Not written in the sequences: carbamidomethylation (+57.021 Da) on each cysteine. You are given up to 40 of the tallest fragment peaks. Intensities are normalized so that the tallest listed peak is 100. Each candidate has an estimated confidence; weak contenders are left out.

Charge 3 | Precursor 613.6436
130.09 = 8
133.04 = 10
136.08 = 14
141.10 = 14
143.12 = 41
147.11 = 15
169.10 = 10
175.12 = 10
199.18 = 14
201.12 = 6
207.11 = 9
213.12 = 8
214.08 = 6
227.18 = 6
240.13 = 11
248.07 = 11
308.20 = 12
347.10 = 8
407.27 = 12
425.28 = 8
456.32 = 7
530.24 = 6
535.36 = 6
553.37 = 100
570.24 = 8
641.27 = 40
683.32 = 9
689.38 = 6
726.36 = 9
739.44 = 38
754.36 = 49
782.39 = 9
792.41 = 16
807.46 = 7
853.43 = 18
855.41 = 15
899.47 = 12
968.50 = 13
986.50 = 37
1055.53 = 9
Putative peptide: APPSCQLVSCGEPPIVK - very high
Molecular formula: C79H131N21O25S2 | Calculated mass: 1837.9066 Da | Precursor error: +1.3 ppm | Backbone bonds with an ion: 9 of 16 | Protein's organism: Mus musculus | Order not fixed by the main ion series: A1-P2, P3-Q6, G11-E12, P14-V16
Peak identities: y5 (553.37); b7 (754.36); b6 (641.27); y7 (739.44); y9 (986.50); b8 (853.43); y1 (147.11); a2 (141.10); y9-18 (968.50); int PPIV (407.27); y8 (899.47); int PPI (308.20); int SC (248.07); immonium C(cam) (133.04); b2 (169.10); a7 (726.36); int PPSCQL (683.32); int PPSCQ (570.24); y1-17 (130.09); int CGE (347.10); y4 (456.32)

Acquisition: The biological source of the sample is Mus musculus. Cleaved with trypsin. Setup: Q Exactive, HCD.